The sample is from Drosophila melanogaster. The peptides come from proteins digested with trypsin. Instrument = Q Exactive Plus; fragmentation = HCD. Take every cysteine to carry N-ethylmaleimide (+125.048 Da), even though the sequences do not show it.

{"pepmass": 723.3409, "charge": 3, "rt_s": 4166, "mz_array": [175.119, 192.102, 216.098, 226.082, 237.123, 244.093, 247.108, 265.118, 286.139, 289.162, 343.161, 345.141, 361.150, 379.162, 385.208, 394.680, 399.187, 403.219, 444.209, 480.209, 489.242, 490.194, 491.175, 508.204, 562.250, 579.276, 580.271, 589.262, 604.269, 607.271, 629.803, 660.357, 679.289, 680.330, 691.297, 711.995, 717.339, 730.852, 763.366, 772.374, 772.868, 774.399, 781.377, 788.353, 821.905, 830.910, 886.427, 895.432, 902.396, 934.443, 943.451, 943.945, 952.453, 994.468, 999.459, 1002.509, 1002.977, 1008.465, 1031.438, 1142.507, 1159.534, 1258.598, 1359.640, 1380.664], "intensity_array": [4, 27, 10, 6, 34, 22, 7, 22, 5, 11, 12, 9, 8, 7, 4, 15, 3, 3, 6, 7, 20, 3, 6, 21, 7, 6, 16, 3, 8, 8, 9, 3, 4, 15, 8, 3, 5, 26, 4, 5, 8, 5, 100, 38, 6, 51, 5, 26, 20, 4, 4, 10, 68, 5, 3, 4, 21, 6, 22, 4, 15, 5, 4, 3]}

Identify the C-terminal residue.
Arginine, i.e. R.

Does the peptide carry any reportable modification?
None.

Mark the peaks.
175.119 [y1] | 216.098 [int TN] | 226.082 [int NE-H2O] | 237.123 [a2] | 244.093 [int NE] | 247.108 [b2-H2O] | 265.118 [b2] | 289.162 [y2] | 343.161 [int NEV] | 345.141 [int TNE] | 361.150 [b3-H2O] | 379.162 [b3] | 394.680 [y7^2+] | 403.219 [int VTTT] | 444.209 [int TNEV] | 480.209 [a4] | 489.242 [y4] | 490.194 [b4-H2O] | 491.175 [b4-NH3] | 508.204 [b4] | 579.276 [a5] | 580.271 [y10^2+] | 589.262 [b5-H2O] | 604.269 [y5] | 607.271 [b5] | 629.803 [y11^2+] | 680.330 [y12^2+] | 691.297 [y6] | 717.339 [parent-H2O^3+] | 730.852 [y13^2+] | 772.374 [y14-H2O^2+] | 772.868 [y14-NH3^2+] | 781.377 [y14^2+] | 788.353 [y7] | 821.905 [y15-H2O^2+] | 830.910 [y15^2+] | 886.427 [y16-H2O^2+] | 895.432 [y16^2+] | 902.396 [y8] | 943.451 [y17-H2O^2+] | 943.945 [y17-NH3^2+] | 952.453 [y17^2+] | 994.468 [y18-NH3^2+] | 1002.977 [y18^2+] | 1031.438 [y9] | 1142.507 [y10-NH3] | 1159.534 [y10] | 1258.598 [y11] | 1359.640 [y12] | 1380.664 [b12]

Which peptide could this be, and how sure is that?
YTNEVTTTVKENPSDAENR (prob. 99%)

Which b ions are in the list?
b2, b3, b4, b5 and b12.

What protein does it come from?
Cytoplasmic FMR1-interacting protein (Cyfip, Q9VF87), residues 365 to 383 (shared; other genes: 1).

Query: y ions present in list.
y1, y2, y4, y5, y6, y7, y8, y9, y10, y11, y12, y13, y14, y15, y16, y17 and y18.